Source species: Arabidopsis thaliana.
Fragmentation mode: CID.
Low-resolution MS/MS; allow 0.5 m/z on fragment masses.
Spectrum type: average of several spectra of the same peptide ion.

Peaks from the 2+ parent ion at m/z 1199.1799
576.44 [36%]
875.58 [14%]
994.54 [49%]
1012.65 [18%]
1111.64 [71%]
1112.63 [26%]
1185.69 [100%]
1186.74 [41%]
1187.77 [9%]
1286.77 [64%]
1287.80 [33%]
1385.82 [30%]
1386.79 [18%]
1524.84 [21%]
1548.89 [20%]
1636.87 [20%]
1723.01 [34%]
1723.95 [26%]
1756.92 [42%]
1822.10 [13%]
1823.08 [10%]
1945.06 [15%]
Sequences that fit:
1. (itraq8)-SALVSSYVTPVDLFYK(itraq8) (90%)
Monoisotopic mass: 2396.3453 Da
Share of listed intensity explained: 86%
Protein match: Sulfite oxidase (SOX, Q9S850)
Stretches of unproven order: S1-L3, P10-L13, F14-K16
Matched peaks: 1185.69 [y7], 1286.77 [y8], 1385.82 [y9], 1548.89 [y10], 1723.01 [y12], 1822.10 [y13], 576.44 [b3], 1012.65 [b7], 1111.64 [b8], 1636.87 [b13], 994.54 [b7-18], 1112.63 [b8 M+1], 1186.74 [y7 M+1], 1287.80 [y8 M+1], 1386.79 [y9 M+1], 1723.95 [y12 M+1], 1823.08 [y13 M+1]